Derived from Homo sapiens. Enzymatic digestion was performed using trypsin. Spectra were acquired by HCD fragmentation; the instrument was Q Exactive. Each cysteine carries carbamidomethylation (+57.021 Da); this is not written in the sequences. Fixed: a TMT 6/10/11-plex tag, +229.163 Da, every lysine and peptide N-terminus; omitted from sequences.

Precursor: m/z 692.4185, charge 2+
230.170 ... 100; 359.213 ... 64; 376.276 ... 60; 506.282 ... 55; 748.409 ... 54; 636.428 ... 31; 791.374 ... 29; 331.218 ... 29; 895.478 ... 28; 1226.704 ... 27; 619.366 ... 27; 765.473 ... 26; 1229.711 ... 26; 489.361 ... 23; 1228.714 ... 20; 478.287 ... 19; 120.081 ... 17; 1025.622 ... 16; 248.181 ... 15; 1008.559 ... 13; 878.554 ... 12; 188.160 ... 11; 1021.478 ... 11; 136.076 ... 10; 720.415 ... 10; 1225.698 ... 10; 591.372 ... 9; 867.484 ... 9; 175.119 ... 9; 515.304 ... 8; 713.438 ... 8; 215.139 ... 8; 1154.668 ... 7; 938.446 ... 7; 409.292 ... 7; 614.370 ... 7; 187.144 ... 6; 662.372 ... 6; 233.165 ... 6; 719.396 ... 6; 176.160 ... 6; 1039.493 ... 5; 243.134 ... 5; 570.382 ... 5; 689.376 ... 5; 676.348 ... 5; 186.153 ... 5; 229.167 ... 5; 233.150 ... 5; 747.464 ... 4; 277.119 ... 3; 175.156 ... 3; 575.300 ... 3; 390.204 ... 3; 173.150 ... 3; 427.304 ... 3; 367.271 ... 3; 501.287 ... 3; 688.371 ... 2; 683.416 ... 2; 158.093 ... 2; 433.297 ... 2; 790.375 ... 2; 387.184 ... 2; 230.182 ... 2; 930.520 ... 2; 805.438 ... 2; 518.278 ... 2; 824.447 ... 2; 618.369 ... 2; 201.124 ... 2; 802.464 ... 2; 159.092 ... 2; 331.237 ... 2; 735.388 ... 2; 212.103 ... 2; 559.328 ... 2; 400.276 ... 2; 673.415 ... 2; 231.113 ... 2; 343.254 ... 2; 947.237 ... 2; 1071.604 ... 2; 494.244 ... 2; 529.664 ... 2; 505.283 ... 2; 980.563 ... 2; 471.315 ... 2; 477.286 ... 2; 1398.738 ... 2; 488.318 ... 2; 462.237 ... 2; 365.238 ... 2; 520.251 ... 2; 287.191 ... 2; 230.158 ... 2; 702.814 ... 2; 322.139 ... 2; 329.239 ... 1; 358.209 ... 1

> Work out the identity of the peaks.
y1	376.28
y2	489.36
y3	636.43
y4	765.47
y5	878.55
y6	1025.62
b1	359.21
b2	506.28
b3	619.37
b4	748.41
b5	895.48
b6	1008.56
y4-18	747.46
a1	331.22
a2	478.29
a3	591.37
a4	720.42
a5	867.48
a6	980.56
precursor-18(2+)	683.42
IE-28 internal	215.14
IE internal	243.13
EF internal	277.12
FIE internal	390.20
immonium F	120.08
tag ion	230.17

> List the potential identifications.
EFIEFLK [0.99]